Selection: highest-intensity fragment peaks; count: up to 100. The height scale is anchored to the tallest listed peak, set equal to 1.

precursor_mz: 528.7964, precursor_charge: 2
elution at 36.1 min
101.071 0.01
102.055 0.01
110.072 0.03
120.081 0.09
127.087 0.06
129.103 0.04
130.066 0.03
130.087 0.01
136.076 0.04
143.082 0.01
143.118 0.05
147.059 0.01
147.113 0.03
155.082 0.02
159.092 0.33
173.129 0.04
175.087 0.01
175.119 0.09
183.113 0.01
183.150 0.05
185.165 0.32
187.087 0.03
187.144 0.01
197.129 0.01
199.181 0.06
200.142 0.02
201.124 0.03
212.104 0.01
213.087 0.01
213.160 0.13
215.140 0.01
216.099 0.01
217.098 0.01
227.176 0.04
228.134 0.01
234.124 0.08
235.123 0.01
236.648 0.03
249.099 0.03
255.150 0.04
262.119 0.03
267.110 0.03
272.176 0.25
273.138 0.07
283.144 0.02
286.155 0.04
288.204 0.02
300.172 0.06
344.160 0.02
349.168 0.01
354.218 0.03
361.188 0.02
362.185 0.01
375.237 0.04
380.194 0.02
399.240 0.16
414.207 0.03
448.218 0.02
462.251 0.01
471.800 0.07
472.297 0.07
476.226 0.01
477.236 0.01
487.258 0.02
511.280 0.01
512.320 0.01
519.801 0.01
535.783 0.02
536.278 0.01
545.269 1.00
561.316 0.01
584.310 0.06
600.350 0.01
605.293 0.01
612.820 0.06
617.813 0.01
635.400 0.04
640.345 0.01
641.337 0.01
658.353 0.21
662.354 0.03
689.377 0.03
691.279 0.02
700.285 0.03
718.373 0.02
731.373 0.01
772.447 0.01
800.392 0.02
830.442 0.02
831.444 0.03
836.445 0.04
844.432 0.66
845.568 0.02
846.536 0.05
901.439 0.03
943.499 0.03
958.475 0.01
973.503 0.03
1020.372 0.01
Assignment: LVWIPSE[Carbamidomethyl]R
P(correct): 75%
Runners-up: none
Fragment annotation:
175.119,y1
448.218,y3
545.269,y4
273.138,y4++
658.353,y5
844.432,y6
943.499,y7
213.160,b2
399.240,b3
512.320,b4
344.160,y2-NH3
640.345,y5-H2O
414.207,y6-NH3++
185.165,a2
272.176,int WI-CO
286.155,int VW
300.172,int WI
159.092,imm. W

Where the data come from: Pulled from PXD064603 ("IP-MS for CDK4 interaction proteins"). This one is from Homo sapiens. The peptides result from digestion with trypsin. The instrument in this experiment was Orbitrap Fusion Lumos; ions were fragmented by HCD.